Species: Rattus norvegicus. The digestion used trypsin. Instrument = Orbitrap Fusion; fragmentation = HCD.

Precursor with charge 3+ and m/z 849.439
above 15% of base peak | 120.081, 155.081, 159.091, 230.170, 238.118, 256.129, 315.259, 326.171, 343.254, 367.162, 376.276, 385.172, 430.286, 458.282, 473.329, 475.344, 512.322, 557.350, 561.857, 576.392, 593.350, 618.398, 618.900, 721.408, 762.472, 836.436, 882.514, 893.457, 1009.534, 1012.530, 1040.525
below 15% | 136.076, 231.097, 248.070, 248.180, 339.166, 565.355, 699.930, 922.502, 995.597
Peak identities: 120.081 = immonium F | 136.076 = immonium Y | 155.081 = PG internal | 159.091 = immonium W | 230.170 = cleaved tag | 231.097 = TE internal | 238.118 = PGT-H2O internal | 248.070 = SC[Carbamidomethyl] internal | 256.129 = PGT internal | 315.259 = a1 | 343.254 = b1 | 376.276 = y1 | 385.172 = PGTE internal | 430.286 = b2 | 475.344 = y2 | 565.355 = a3 | 576.392 = y3 | 593.350 = b3 | 721.408 = b4 | 762.472 = y4 | 836.436 = b5 | 893.457 = b6 | 922.502 = y5 | 1009.534 = y6 | 1012.530 = a7 | 1040.525 = b7
Call: [TMT6plex]-LSYQDGFPGTEISC[Carbamidomethyl]WTVK[TMT6plex], probability 99%
Elemental formula: C110[13C]8H178N24[15N]2O34S
Matched intensity: 77%
Bond coverage: 13 of 17
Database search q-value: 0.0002
Source protein: Inter alpha-trypsin inhibitor, heavy chain 4 (Itih4, F7EYF5)
Protein positions: 915-932
Taxon: Rattus norvegicus
Observed mass: 2545.295 Da
Order taken from the database: P8-I12